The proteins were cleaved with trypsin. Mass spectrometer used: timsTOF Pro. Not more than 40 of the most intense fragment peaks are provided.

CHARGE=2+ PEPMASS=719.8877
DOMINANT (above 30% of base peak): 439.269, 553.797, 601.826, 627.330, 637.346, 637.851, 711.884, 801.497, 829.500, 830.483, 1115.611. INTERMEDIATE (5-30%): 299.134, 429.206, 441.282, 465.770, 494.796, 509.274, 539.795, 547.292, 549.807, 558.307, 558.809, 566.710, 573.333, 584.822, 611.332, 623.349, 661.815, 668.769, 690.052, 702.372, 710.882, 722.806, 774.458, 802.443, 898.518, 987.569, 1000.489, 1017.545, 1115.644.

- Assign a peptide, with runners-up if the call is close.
  * GKPRPPPVSAQSAF | 99%

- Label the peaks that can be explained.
  1000.489 [y10]; 627.330 [y12 2+]; 439.269 [b4]; 829.500 [b8]; 987.569 [b10]; 1115.644 [b11]; 558.307 [b11 2+]; 601.826 [b12 2+]; 637.346 [b13 2+]; 898.518 [b9-H2O]; 549.807 [b11-NH3 2+]; 801.497 [a8]; 710.882 [p-H2O 2+]; 558.809 [b11 2+ 13C]

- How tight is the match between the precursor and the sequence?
  The calculated value is m/z 719.8937, and the resulting error is -8.3 ppm.